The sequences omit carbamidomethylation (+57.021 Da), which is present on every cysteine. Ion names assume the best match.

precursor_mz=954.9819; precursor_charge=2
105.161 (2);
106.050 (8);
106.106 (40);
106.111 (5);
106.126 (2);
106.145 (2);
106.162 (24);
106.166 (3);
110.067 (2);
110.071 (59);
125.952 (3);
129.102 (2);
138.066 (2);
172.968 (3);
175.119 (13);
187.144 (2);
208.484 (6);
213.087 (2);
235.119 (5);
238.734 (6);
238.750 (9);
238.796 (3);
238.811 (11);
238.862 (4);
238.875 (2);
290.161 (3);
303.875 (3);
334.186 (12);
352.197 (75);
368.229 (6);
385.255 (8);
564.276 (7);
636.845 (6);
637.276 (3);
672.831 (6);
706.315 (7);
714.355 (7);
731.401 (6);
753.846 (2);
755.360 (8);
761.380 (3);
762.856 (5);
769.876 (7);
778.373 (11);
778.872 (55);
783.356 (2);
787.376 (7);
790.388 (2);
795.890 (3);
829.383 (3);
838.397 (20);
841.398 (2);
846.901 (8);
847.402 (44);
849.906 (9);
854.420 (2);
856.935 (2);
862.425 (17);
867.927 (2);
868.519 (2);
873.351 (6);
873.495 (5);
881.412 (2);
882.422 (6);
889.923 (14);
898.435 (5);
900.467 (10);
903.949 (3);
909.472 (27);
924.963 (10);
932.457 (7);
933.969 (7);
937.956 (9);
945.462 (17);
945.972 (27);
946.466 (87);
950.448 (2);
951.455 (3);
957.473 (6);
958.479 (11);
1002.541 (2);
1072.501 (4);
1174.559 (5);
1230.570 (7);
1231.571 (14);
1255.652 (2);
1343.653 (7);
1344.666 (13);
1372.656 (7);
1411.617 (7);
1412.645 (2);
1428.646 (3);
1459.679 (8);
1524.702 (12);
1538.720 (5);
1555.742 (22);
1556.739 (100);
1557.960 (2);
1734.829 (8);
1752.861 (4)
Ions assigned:
* 175.119 = y1 +R
* 385.255 = y3 +PL
* 873.495 = y7
* 1002.541 = y8 +E
* 636.845 = y10(2+) +NR
* 849.906 = y13(2+) +CHE
* 898.435 = y14(2+) +P
* 637.276 = b5
* 1411.617 = b11
* 706.315 = b11(2+)
* 1524.702 = b12 +L
* 762.856 = b12(2+)
* 1734.829 = b14 +PL
* 867.927 = b14(2+)
* 368.229 = y3-NH3
* 1255.652 = y10-NH3
* 761.380 = y12-NH3(2+)
* 841.398 = y13-NH3(2+)
* 889.923 = y14-NH3(2+)
* 753.846 = b12-H2O(2+)
* 945.972 = prec-H2O(2+)
* 946.466 = prec-NH3(2+)
* 110.071 = Imm-H
Best candidate: LPCHENRECSKLPLR - 99%
Formula: C79H133N27O24S2
Precursor error: +1.8 ppm
Share of listed intensity explained: 27%
Bond coverage: 8 of 14
Measured neutral mass: 1907.949 Da
Stretches of unproven order: C3-E5, N6-R7, C9-K11, P13-L14

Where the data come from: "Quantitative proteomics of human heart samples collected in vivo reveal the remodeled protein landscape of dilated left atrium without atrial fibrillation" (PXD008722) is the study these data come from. In terms of species, the sample is from Homo sapiens. The sample: material: right atrium biopsy; clinical group: mitral valve regurgitation; fraction: 12. The protease here was trypsin. Peptides were fragmented with HCD and the spectra were recorded on Q Exactive.